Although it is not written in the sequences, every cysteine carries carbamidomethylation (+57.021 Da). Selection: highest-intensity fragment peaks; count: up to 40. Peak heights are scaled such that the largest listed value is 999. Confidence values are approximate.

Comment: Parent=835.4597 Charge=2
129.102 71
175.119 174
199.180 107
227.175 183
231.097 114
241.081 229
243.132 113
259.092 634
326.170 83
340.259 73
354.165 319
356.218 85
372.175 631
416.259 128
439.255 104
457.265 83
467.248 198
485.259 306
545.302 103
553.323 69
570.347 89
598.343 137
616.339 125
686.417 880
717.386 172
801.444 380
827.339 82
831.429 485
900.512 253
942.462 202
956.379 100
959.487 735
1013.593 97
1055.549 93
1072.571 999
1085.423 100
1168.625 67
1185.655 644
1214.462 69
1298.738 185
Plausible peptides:
* EELLLLQNTAEQLR	very strong
Formula: C72H124N20O25 | Precursor error: +0.1 ppm | Bond coverage: 11 of 13 | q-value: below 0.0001 | Taxon: Macaca mulatta | Precursor neutral mass: 1668.905 Da
Peak identities: y(1) 175.12; int. LL-CO 199.18; int. LL 227.18; a(2) 231.10; b(2)-H2O 241.08; int. EL 243.13; b(2) 259.09; int. LLL 340.26; b(3)-H2O 354.17; int. ELL 356.22; b(3) 372.18; y(3) 416.26; a(4) 457.27; b(4)-H2O 467.25; b(4) 485.26; y(4) 545.30; a(5) 570.35; b(5) 598.34; y(5) 616.34; y(6) 717.39; y(7) 831.43; y(8)-NH3 942.46; y(8) 959.49; y(9)-NH3 1055.55; y(9) 1072.57; y(10)-NH3 1168.63; y(10) 1185.66; y(11) 1298.74

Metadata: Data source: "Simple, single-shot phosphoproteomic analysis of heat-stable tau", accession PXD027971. The study covers Macaca mulatta and Rattus norvegicus. Sample conditions: material: dorsolateral prefrontal cortex; time: 25.3 years of age; age group: aged; extract: heat-stable fraction, total lysate (unenriched). Proteins were proteolysed with trypsin. Instrument = Q Exactive.